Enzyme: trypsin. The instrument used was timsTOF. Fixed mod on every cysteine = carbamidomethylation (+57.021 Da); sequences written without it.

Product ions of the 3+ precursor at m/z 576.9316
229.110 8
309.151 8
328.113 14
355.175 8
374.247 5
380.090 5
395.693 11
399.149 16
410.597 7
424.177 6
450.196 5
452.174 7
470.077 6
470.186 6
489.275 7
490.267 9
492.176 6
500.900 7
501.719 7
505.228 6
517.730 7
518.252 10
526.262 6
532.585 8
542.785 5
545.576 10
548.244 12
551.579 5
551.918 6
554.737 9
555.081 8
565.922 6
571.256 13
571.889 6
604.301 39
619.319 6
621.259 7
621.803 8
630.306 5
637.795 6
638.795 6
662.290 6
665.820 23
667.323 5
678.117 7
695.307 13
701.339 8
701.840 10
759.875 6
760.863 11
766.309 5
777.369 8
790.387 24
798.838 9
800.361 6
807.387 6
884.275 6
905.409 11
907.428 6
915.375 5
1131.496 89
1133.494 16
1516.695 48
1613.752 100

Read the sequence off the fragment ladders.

The neutral mass calculated from the precursor m/z 576.9316 and charge 3+ is 1727.773 Da.

From the C-terminus, the y series, with water plus one proton (19.018) as its origin:
y 374.247: +355.229 = residues not identified by this step
y 489.275: +115.028 = D
y 604.301: +115.026 = D
y 790.387: +186.086 = W
y 905.409: +115.022 = D
y 1131.496: +226.087 = perhaps E + P (order unknown)
y 1516.695: +385.199 = residues not identified by this step
y 1613.752: +97.057 = P
Taking the last y ion from MH+ leaves 115.03 = D

From a start of one proton (1.007), the b ions read from the N-terminal end:
b 328.113: +327.106 = residues not identified by this step
b 399.149: +71.036 = A
b 470.186: +71.037 = A

Between the cleavages of b 328.113 and y 1516.695, by the precursor mass: 115.02 = D
Between the cleavages of b 470.186 and y 1131.496, by the precursor mass: 128.11 = K

That gives DPDAAK<gap 226.087>DWDD<gap 355.229>; these steps do not settle the rest.

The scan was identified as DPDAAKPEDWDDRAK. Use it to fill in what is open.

226.087 = PE (calculated 226.095)
355.229 = RAK (calculated 355.233)
Whole peptide: calculated 1727.775 Da, measured 1727.773.

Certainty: almost certain, 99%
Peak identities:
1613.752,y14
1131.496,y9
1516.695,y13
604.301,y5
790.387,y6
665.820,y11++
399.149,b4
328.113,b3
571.256,parent-NH3+++
905.409,y7
395.693,y6++
701.840,y12++ iso1
554.737,b10-NH3++
701.339,y12++
452.174,b5-H2O
489.275,y4
517.730,y8++
807.387,y14++
470.186,b5
374.247,y3
630.306,y10++